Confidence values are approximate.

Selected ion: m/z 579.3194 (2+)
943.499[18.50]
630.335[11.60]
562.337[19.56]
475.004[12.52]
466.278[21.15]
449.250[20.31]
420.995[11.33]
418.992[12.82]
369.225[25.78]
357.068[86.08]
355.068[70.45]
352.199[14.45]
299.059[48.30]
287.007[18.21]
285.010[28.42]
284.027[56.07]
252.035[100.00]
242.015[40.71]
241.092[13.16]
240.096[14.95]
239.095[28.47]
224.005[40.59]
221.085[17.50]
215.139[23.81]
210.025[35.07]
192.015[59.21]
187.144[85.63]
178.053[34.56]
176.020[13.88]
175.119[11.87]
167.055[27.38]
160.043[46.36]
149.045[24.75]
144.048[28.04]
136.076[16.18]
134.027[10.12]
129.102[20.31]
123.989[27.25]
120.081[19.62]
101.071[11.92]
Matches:
1. TLEALGHAFAK (uncertain)
Precursor neutral mass: 1156.624 Da
What each peak is: a2 (187.14), b2 (215.14), y1-H2O (129.10), immonium F (120.08), y9 (943.50), y6 (630.34)

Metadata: Proteins were cut into peptides with trypsin. Instrument: Orbitrap Fusion. Fragments with a clear isotope pattern were recalculated as singly charged ions.